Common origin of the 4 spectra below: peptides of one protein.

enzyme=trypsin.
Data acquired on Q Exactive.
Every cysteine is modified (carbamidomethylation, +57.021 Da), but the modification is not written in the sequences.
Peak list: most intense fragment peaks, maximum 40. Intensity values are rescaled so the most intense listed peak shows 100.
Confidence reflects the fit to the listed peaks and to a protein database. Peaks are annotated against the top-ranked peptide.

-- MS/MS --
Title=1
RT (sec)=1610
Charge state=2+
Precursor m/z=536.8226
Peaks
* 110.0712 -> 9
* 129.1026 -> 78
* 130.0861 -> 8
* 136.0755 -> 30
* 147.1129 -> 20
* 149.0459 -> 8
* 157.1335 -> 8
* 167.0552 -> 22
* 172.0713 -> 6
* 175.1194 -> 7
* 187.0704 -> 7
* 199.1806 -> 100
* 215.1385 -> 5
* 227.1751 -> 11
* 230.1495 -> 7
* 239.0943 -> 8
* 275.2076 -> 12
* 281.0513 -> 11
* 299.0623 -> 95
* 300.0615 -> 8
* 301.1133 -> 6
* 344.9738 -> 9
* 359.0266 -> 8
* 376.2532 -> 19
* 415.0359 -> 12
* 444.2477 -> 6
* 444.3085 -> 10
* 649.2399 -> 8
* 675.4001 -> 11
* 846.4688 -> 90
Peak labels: y1 +K = 147.1129, y2 +K = 275.2076, y3 +T = 376.2532, y6 +GEL = 675.4001, y8 +GN = 846.4688, b2 +LL = 227.1751, y1-H2O = 129.1026, y1-NH3 = 130.0861, a2 = 199.1806, GN internal = 172.0713, GE internal = 187.0704, LT internal = 215.1385, TK internal = 230.1495, NGE internal = 301.1133
Leading candidate: LLGNGELTKK (near certain, 99%)

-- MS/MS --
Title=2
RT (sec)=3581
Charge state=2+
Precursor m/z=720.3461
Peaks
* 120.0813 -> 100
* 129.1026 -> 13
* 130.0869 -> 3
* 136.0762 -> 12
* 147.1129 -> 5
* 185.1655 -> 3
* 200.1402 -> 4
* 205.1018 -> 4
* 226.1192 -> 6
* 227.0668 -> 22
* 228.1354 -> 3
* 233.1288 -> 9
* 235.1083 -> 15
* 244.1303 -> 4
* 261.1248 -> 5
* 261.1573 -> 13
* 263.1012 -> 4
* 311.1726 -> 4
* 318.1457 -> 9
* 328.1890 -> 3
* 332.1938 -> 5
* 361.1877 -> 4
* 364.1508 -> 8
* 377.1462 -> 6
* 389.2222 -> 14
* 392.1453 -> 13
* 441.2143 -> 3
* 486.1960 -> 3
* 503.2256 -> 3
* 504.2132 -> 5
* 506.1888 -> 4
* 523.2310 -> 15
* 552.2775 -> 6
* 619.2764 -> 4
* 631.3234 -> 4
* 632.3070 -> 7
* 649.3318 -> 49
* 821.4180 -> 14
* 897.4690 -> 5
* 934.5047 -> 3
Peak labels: y1 +K = 147.1129, y2 +N = 261.1573, y3 +A = 332.1938, y5 +YG = 552.2775, y6 +P = 649.3318, y8 +TA = 821.4180, y9 +L = 934.5047, b3 +[+42.0106]-SDF = 392.1453, b4 +N = 506.1888, b5 +L = 619.2764, y1-H2O = 129.1026, y1-NH3 = 130.0869, y2-NH3 = 244.1303, y6-NH3 = 632.3070, b2-H2O = 227.0668, a3 = 364.1508, NL-CO internal = 200.1402, NL internal = 228.1354, PY-CO internal = 233.1288, DF-CO internal = 235.1083, PY internal = 261.1248, DF internal = 263.1012, PYG internal = 318.1457, DFN internal = 377.1462, PYGAN internal = 503.2256, Imm-F = 120.0813, Imm-Y = 136.0762
Leading candidate: [+42.0106]-SDFNLTAPYGANK (near certain, 99%)

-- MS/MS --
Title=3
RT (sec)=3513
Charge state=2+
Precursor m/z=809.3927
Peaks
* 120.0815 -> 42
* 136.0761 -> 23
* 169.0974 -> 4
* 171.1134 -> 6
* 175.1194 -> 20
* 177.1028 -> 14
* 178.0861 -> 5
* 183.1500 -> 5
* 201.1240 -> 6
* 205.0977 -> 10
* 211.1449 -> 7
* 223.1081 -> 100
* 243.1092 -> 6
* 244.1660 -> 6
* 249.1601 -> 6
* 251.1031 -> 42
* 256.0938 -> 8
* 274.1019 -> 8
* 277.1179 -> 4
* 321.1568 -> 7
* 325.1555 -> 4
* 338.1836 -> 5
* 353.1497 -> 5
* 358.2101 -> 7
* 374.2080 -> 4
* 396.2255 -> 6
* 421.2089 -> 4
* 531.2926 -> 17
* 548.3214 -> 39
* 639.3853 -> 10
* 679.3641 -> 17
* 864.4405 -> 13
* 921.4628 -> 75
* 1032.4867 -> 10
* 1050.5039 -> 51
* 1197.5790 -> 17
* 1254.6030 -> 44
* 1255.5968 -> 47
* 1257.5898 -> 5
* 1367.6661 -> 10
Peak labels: y1 +R = 175.1194, y2 +Y = 338.1836, y4 +PL = 548.3214, y5 +M = 679.3641, y7 +GQ = 864.4405, y8 +G = 921.4628, y9 +E = 1050.5039, y10 +F = 1197.5790, y11 +G = 1254.6030, b2 +SY = 251.1031, b4 +IG = 421.2089, y2-NH3 = 321.1568, y4-NH3 = 531.2926, y9-H2O = 1032.4867, a2 = 223.1081, IG internal = 171.1134, GF-CO internal = 177.1028, PL-CO internal = 183.1500, GF internal = 205.0977, PL internal = 211.1449, GGQ internal = 243.1092, FE internal = 277.1179, PLY internal = 374.2080, Imm-F = 120.0815, Imm-Y = 136.0761, y11 M+1 = 1255.5968
Leading candidate: SYIGFEGGQMPLYR (near certain, 99%)

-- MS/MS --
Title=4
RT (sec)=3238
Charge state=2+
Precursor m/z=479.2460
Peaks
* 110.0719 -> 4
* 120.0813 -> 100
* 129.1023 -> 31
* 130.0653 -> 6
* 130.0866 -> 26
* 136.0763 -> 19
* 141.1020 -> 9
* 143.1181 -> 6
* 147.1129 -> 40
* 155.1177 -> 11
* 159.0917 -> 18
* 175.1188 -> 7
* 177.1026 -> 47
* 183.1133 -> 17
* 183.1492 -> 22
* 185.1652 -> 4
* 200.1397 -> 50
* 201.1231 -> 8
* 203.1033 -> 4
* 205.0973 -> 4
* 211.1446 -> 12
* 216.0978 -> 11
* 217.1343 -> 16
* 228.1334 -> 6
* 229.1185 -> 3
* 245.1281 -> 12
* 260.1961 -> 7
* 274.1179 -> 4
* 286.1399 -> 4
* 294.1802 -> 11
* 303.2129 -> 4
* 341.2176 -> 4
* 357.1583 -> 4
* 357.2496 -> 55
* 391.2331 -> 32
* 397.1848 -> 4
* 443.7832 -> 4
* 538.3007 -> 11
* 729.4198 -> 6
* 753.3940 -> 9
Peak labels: y1 +K = 147.1129, y2 +F = 294.1802, y3 +P = 391.2331, y4 +F = 538.3007, y6 +TN = 753.3940, b2 +GF = 205.0973, y1-H2O = 129.1023, y1-NH3 = 130.0866, a2 = 177.1026, TN internal = 216.0978, FP-CO internal = 217.1343, FP internal = 245.1281, Imm-F = 120.0813
Leading candidate: GFTNFPFK (near certain, 99%)

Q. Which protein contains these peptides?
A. Large ribosomal subunit protein uL15 (rplO, A0A0B7GXM8, Treponema phagedenis).

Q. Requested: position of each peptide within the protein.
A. SDFNLTAPYGANK (2-14), SYIGFEGGQMPLYR (46-59), GFTNFPFK (65-72), LLGNGELTKK (113-122).

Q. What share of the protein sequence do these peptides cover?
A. In residues: 45 of 150, or 30%.